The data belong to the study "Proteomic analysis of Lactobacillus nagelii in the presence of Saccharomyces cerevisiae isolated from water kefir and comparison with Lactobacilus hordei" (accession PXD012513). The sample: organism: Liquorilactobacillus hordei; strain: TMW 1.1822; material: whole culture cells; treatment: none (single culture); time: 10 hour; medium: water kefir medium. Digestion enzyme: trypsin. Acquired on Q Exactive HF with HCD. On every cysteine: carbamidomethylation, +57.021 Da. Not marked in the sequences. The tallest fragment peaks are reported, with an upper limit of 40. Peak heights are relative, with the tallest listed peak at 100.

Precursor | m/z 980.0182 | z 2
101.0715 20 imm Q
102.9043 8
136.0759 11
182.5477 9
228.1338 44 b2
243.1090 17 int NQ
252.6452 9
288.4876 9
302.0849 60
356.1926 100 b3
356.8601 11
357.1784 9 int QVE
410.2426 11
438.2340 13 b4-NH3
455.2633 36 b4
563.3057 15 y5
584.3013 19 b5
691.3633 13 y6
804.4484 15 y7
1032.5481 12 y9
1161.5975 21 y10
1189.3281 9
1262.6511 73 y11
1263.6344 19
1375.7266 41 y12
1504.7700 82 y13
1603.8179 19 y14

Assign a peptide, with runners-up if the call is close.
LNQVEITEDLLQSSEIK (confidence 99%)

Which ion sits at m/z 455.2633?
That's b4 at m/z 455.2633, in other words the first 4 residues (LNQV), charge 1+.